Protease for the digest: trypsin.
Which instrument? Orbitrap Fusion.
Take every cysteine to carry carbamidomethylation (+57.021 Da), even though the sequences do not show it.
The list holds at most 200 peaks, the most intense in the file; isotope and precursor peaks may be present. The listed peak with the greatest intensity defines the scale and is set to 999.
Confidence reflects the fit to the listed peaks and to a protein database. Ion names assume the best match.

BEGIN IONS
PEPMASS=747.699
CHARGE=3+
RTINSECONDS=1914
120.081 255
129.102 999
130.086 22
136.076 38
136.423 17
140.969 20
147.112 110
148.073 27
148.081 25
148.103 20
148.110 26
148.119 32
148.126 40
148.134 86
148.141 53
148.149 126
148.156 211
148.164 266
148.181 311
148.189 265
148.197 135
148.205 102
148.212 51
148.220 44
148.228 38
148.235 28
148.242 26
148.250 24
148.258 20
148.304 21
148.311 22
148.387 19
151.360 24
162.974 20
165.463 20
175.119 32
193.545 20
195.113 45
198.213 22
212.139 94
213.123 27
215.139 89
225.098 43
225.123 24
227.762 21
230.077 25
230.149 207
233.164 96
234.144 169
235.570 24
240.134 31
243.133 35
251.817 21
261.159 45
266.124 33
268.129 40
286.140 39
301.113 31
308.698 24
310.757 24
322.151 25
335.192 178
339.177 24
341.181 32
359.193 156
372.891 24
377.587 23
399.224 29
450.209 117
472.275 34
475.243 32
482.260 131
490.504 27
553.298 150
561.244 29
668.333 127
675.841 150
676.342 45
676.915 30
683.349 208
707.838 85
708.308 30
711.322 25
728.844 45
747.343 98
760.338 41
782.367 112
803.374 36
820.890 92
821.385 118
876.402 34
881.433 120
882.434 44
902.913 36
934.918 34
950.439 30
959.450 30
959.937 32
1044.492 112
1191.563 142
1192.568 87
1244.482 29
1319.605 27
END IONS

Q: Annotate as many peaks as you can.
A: Imm-F 120.081; y1-H2O 129.102; y1-NH3 130.086; Imm-Y 136.076; y1 147.112; b2-H2O 212.139; b2-NH3 213.123; b2 230.149; y2 234.144; int NDA 301.113; int PSH 322.151; y3 335.192; b3-H2O 341.181; b3 359.193; int PSHQ 450.209; b4 472.275; y4 482.260; y5 553.298; y12++ 728.844; int PSHQFY 760.338; y7 782.367; y14++ 820.890; y14++ M+1 821.385; y15-H2O++ 876.402; y8 881.433; y8 M+1 882.434; y9 1044.492; y10 1191.563; y10 M+1 1192.568

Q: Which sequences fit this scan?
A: TKEIEPSHQFYVNDAFTSK
Match probability: 0.99

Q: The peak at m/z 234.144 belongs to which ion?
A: m/z 234.144: y2, the last 2 residues (SK), charge 1+.